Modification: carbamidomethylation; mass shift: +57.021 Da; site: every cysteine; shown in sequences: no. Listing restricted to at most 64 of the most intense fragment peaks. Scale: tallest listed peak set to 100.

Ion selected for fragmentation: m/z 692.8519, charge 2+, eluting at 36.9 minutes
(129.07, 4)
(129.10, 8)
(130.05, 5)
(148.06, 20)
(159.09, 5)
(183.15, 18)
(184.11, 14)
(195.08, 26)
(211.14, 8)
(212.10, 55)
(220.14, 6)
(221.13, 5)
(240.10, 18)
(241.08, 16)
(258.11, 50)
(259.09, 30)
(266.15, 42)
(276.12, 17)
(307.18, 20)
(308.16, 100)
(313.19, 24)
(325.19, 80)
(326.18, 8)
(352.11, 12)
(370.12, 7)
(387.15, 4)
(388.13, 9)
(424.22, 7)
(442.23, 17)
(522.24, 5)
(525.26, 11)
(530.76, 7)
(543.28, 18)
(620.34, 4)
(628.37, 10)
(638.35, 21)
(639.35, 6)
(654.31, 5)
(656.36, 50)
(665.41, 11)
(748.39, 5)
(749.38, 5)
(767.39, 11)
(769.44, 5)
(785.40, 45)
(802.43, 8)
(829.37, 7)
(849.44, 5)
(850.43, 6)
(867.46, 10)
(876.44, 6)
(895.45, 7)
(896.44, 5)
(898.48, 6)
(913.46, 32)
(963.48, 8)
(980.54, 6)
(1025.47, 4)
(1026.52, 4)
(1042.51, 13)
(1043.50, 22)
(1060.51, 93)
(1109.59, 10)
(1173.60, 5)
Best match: NPLPSKETIEQE
Assignment confidence: 99%
Next best: none
Monoisotopic mass: 1383.6882 Da; Mass error: +0.8 ppm; Intensity explained: 68%; Backbone bonds with an ion: 7 of 11; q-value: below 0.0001; Specificity: one end was not made by the enzyme
Annotation:
mz,ion
130.05,y1-H2O
148.06,y1
183.15,int. PL-CO
184.11,a2
195.08,b2-NH3
211.14,int. PL
212.10,b2
258.11,y2-H2O
259.09,y2-NH3
276.12,y2
307.18,b3-H2O
308.16,b3-NH3
313.19,int. PSK
325.19,b3
387.15,y3-H2O
388.13,y3-NH3
442.23,int. PSKE
530.76,y9++
543.28,int. PSKET
620.34,b6-NH3
656.36,int. PSKETI
749.38,b7-NH3
849.44,b8-H2O
850.43,b8-NH3
867.46,b8
876.44,y7
980.54,b9
1042.51,y9-H2O
1043.50,y9-NH3
1060.51,y9
1109.59,b10
1173.60,y10

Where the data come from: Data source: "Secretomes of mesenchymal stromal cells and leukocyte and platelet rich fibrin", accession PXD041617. Sample source (organism): Homo sapiens. Recorded for this sample: material: L-PRF conditioned medium; extract: conditioned medium, 3 kDa ultrafiltration. Cleavage enzyme: trypsin. The mass spectrometer used was LTQ Orbitrap Elite, with HCD as the fragmentation method.